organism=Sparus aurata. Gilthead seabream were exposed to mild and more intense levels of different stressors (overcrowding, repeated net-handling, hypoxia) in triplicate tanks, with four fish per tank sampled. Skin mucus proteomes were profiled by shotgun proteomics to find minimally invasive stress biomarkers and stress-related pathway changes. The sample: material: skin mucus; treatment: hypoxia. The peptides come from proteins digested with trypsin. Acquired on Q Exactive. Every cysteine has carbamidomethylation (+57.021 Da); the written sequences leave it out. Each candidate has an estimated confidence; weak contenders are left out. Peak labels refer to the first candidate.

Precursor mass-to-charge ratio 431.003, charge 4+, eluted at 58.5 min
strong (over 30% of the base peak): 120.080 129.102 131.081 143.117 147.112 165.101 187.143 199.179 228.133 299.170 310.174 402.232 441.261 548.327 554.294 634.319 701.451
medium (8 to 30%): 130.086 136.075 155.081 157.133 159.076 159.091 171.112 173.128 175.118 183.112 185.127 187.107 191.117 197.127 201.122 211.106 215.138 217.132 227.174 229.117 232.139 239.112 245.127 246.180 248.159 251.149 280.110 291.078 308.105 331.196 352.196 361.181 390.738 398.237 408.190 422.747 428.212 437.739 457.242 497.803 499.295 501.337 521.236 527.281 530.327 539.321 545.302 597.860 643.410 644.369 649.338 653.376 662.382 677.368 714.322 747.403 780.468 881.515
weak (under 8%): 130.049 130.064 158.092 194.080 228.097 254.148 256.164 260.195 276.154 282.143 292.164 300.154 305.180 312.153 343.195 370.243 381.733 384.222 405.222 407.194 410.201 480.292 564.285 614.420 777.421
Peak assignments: 129.102 (y1-H2O); 130.086 (y1-NH3); 147.112 (y1); 211.106 (b2-NH3); 228.133 (b2); 248.159 (y2); 282.143 (b3-NH3); 299.170 (b3); 300.154 (int. AVE); 305.180 (y3); 352.196 (int. ITH); 370.243 (a4); 381.733 (y7-H2O^2); 384.222 (y4-H2O); 390.738 (y7^2); 398.237 (b4); 402.232 (y4); 428.212 (int. QAVE); 441.261 (y8^2); 480.292 (int. THLK); 497.803 (y9^2); 527.281 (b5); 530.327 (y5); 539.321 (y10-H2O^2); 548.327 (y10^2); 597.860 (y11^2); 643.410 (y6); 653.376 (y12-H2O^2); 662.382 (y12^2); 780.468 (y7); 881.515 (y8)
Top candidate: VQAVEVTITHLKPGTK, probability 99%
Mods: none; Chemical formula: C77H133N21O23; Matched intensity: 35%; Bond coverage: 14 of 15; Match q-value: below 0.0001; Protein: Calcium regulated heat stable protein 1 (carhsp1, A0A671XST8); Residues: 136-151; Taxon: Sparus aurata; Measured neutral mass: 1719.983 Da; Stretches of unproven order: V1-Q2